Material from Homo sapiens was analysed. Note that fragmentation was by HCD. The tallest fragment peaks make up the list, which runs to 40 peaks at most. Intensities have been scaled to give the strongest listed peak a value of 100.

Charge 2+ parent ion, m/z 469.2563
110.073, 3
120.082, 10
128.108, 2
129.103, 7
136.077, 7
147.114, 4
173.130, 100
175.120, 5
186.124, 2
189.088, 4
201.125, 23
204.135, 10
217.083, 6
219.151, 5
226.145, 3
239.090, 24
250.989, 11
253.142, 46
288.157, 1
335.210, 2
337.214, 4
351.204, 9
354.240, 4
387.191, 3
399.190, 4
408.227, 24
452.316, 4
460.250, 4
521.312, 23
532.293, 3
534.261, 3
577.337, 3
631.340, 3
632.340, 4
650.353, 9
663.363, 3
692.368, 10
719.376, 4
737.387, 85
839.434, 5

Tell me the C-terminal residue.
Lysine (K)

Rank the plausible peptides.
{"SLSEIGFGK": 0.99}

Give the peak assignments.
120.08 F immonium; 129.10 y1-H2O; 147.11 y1; 173.13 a2; 186.12 y2-H2O; 189.09 internal SE-CO; 201.13 b2; 204.14 y2; 217.08 internal SE; 288.16 b3; 351.20 y3; 387.19 internal SEIG; 399.19 b4-H2O; 408.23 y4; 460.25 precursor-H2O 2+; 521.31 y5; 632.34 y6-H2O; 650.35 y6; 719.38 y7-H2O; 737.39 y7

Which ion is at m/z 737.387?
That peak, m/z 737.387, is y7: the last 7 residues (SEIGFGK), charge 1+.

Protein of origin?
Cyclin-dependent kinase 16 (CDK16, Q00536), residues 153 to 161 (shared; other genes: 1).

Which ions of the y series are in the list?
y1, y2, y3, y4, y5, y6 and y7.

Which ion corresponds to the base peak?
At m/z 173.130 the ion is a2, which denotes the first 2 residues (SL), charge 1+, minus CO.